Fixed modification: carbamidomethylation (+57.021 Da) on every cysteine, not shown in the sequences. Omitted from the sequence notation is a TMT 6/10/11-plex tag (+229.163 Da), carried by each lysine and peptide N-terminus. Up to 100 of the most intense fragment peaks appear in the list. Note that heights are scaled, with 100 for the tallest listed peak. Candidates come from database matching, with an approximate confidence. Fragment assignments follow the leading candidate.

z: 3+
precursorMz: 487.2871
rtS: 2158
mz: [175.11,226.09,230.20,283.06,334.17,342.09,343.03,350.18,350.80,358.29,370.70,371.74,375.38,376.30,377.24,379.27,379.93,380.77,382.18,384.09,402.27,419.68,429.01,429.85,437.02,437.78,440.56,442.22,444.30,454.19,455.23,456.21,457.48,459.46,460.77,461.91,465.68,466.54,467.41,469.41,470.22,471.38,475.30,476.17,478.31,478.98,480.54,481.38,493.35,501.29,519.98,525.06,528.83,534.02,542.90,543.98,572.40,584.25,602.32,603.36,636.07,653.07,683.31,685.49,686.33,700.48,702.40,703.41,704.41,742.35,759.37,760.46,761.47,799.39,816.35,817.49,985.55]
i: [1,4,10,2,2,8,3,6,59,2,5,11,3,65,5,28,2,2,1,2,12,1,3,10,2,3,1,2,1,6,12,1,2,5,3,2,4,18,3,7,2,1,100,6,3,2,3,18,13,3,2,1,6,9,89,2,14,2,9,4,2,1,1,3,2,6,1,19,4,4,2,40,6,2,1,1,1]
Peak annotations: [(475.30, "y2"), (542.90, "b9^2"), (376.30, "y1"), (350.80, "y4^2"), (760.46, "b6"), (379.27, "y5^2"), (703.41, "b5"), (481.38, "precursor-H2O^3"), (493.35, "b8^2"), (402.27, "a2"), (371.74, "b6-H2O^2"), (429.85, "y6^2"), (602.32, "b4"), (534.02, "b9-H2O^2"), (700.48, "y4"), (761.47, "b6 M+1"), (476.17, "y2 M+1"), (377.24, "y1 M+1"), (704.41, "b5 M+1"), (501.29, "b3"), (480.54, "y7^2"), (358.29, "y1-H2O"), (380.77, "b6^2"), (985.55, "b8")]
Putative IDs:
* EAATTGPQVK	99%
PTMs: only the fixed ones | Calculated monoisotopic mass: 1458.8448 Da | Intensity explained: 74% | Organism: Homo sapiens | Measured neutral mass: 1458.839 Da | Order not fixed by the main ion series: E1-A3, P7-Q8

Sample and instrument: Source species: Homo sapiens. Recorded for this sample: fraction: 17. The proteins underwent trypsin digestion. Recorded with CID fragmentation (instrument: Orbitrap Fusion Lumos). The fragment scans are low resolution (about ±0.5 m/z).